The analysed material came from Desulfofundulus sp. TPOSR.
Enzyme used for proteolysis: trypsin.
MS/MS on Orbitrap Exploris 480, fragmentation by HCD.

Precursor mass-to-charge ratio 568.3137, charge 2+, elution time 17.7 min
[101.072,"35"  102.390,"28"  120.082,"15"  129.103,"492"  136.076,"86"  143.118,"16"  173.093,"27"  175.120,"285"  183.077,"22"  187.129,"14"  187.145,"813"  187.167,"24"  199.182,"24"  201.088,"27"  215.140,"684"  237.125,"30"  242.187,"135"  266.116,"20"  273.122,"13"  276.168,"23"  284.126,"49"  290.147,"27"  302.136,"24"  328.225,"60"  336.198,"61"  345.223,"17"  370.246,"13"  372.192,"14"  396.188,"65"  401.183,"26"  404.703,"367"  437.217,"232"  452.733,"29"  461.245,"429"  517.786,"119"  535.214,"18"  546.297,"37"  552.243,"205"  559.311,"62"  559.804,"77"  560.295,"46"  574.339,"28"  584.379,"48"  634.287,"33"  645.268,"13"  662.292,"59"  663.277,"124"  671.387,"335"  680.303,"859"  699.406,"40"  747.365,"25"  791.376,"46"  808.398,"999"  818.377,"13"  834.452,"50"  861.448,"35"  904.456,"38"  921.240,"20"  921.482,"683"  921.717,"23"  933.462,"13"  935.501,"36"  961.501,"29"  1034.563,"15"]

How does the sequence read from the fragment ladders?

For the precursor at m/z 568.3137 in charge state 2+, the neutral mass is 1134.613 Da.

y ladder as read from the C-terminus, with water plus a proton (19.018) as the base:
y1 175.120: +156.102 = R
y2 290.147: +115.027 = D
y3 437.217: +147.070 = F
y4 552.243: +115.026 = D
y5 680.303: +128.060 = Q
y6 808.398: +128.095 = K
y7 921.482: +113.084 = L/I
y8 1034.563: +113.081 = L/I
Spacing between the final y ion and MH+: 101.06 = T

b-ion ladder, read starting at the N-terminus, from a single proton (1.007):
b2 215.140: +214.133 = a gap that may be L/I + T (this step gives no order)
b3 328.225: +113.085 = L/I
b5 584.379: +256.154 = a gap that may be K + Q (this step gives no order)
b6 699.406: +115.027 = D
b8 961.501: +262.095 = a gap that may be D + F, or M + M (this step gives no order)
Beyond the last b ion, up to the whole peptide (MH+, less water): 156.11 = R

The peptide comes out as TLIKQDFDR, calculated mass 1134.603 Da. Caveat: nothing in these steps tells L from I.

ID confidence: almost certain, 99%
Peaks accounted for:
* 175.120 = y1
* 290.147 = y2
* 437.217 = y3
* 552.243 = y4
* 680.303 = y5
* 808.398 = y6
* 404.703 = y6^2
* 921.482 = y7
* 461.245 = y7^2
* 1034.563 = y8
* 517.786 = y8^2
* 215.140 = b2
* 328.225 = b3
* 584.379 = b5
* 699.406 = b6
* 961.501 = b8
* 273.122 = y2-17
* 535.214 = y4-17
* 662.292 = y5-18
* 663.277 = y5-17
* 791.376 = y6-17
* 396.188 = y6-17^2
* 904.456 = y7-17
* 452.733 = y7-17^2
* 187.145 = a2
* 559.311 = precursor-18^2
* 242.187 = int. IK
* 370.246 = int. IKQ
* 372.192 = int. KQD
* 101.072 = imm Q
* 120.082 = imm F